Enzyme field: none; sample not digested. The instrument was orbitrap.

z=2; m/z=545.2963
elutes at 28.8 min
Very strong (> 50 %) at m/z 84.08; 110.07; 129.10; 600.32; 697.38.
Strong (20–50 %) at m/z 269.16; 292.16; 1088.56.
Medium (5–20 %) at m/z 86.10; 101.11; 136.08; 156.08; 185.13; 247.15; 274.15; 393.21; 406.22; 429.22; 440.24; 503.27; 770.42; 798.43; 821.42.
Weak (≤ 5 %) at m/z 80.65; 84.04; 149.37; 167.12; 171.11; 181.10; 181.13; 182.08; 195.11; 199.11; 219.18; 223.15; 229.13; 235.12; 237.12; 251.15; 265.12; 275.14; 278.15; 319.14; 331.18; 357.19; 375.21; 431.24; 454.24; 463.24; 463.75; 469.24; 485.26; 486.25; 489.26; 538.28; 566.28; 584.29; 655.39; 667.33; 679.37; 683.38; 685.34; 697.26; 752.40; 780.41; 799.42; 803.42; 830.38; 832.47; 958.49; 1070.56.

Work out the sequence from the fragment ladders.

Precursor record: m/z 545.2963 | charge 2+ | neutral mass 1088.578 Da.

The y ladder begins at 19.018 (water plus a proton) and is read from the C-terminus:
y2 269.16: +250.14 = a mass that would fit H + L/I
y3 406.22: +137.06 = H
y4 503.27: +97.05 = P
y5 600.32: +97.05 = P
y6 697.38: +97.06 = P
y7 798.43: +101.05 = T
Delta (MH+ - last y): 291.16 = a mass that would fit K + Y

b ladder, starting at 1.007 for a proton, read from the N-terminus:
b2 292.16: +291.15 = a mass that would fit K + Y
b3 393.21: +101.05 = T
b 821.42: +428.21 = an open gap
b 958.49: +137.07 = H
Taking water and the last b ion from MH+ leaves 113.08 = L/I

Result: <gap 291.15>TPPPHHL, incomplete where a mass is shown. I and L are not distinguished.

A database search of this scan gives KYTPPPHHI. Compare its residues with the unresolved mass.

291.15: KY, 291.158 by calculation
Calculated mass 1088.577 Da; observed 1088.578 Da.

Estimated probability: 99%
Annotation:
269.16  y2
406.22  y3
503.27  y4
600.32  y5
697.38  y6
798.43  y7
292.16  b2
393.21  b3
821.42  b7
958.49  b8
251.15  y2-H2O
485.26  y4-H2O
780.41  y7-H2O
274.15  b2-H2O
275.14  b2-NH3
375.21  b3-H2O
237.12  b4-NH3^2
667.33  b6-NH3
803.42  b7-H2O
101.11  a1
167.12  int. PP-CO
171.11  int. TP-CO
181.10  int. TP-H2O
195.11  int. PP
199.11  int. TP
235.12  int. PH
265.12  int. YT
429.22  int. PPPH
566.28  int. PPPHH
84.08  K-NH3 immonium
86.10  L/I immonium
110.07  H immonium
136.08  Y immonium